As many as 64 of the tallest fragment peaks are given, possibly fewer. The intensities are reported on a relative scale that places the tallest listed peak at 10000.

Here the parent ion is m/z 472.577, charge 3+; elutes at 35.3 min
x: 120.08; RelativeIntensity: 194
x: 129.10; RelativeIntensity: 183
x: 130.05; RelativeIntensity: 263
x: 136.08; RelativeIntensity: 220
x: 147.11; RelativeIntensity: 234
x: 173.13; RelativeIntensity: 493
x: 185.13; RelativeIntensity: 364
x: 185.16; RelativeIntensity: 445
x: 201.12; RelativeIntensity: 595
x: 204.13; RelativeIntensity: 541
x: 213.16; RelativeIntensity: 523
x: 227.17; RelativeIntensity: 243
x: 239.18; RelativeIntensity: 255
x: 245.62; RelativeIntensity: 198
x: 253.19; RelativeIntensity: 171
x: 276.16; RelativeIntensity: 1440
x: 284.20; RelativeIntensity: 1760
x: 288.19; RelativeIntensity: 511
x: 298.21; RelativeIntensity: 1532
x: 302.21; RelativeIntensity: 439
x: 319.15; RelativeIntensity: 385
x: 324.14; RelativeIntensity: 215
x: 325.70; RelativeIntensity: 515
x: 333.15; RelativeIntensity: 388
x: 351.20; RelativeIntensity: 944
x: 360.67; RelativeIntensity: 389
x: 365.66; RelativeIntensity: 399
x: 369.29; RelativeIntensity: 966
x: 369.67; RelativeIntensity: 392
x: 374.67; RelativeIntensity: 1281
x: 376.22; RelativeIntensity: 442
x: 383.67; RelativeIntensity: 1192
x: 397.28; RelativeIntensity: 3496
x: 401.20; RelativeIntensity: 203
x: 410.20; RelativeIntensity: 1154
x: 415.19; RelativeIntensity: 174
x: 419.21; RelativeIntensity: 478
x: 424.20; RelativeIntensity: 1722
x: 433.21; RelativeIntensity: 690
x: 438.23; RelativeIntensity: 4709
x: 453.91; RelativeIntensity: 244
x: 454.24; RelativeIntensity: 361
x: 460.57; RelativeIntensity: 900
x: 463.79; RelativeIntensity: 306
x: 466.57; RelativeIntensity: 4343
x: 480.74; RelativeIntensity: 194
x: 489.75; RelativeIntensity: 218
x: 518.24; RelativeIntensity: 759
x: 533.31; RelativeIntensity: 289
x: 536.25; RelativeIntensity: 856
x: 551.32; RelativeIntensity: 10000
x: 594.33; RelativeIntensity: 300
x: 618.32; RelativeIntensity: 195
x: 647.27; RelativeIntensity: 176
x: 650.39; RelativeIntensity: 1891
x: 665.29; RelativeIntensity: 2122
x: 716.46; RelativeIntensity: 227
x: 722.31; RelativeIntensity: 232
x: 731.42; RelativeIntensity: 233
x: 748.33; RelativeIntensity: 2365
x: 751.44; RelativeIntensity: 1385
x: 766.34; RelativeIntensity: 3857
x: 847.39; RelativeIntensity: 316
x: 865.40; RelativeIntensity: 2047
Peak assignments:
mz,ion
551.32,y5
438.23,y4
466.57,p-H2O+++
766.34,b6
748.33,b6-H2O
665.29,b5
865.40,b7
650.39,y6
424.20,b7-H2O++
276.16,y5++
751.44,y7
374.67,b6-H2O++
383.67,b6++
351.20,y3
536.25,b4
518.24,b4-H2O
433.21,b7++
201.12,int(TV)
204.13,y2
213.16,int(VL)
325.70,y6++
173.13,int(TV-CO)
185.16,int(VL-CO)
376.22,y7++
333.15,b5++
847.39,b7-H2O
147.11,y1
136.08,immonium Y
489.75,b8++
324.14,b5-H2O++
120.08,immonium F
480.74,b8-H2O++
129.10,y1-H2O
647.27,b5-H2O
Best candidate: ERSYETVLSFGK (prob. 99%)
Mods: none
Molecular formula: C63H98N16O21
Intensity explained: 74%
Cleavages seen: 8 of 11

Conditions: The sample: run type: standard. The technique used to fragment the peptides was HCD. The peptides are synthetic standards.